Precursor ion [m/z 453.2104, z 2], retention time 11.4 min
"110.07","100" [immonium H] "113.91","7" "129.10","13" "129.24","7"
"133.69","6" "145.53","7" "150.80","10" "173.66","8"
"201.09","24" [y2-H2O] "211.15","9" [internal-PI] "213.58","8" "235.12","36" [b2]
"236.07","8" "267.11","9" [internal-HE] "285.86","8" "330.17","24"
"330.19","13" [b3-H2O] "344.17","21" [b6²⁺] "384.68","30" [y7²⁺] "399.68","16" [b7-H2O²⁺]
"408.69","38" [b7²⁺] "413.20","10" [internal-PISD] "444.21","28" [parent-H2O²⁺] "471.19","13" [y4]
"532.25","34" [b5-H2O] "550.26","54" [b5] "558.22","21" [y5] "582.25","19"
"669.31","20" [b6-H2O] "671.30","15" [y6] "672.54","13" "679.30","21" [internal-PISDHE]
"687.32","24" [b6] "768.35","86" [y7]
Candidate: HPISDHEA [65%]; or HPLSDHEA [35%]
Observed mass: 904.406 Da

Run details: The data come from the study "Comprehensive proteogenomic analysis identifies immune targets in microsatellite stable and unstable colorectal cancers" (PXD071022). The sample under study is from Homo sapiens. Protease treatment was omitted before the peptides were measured. The instrument was Orbitrap Ascend.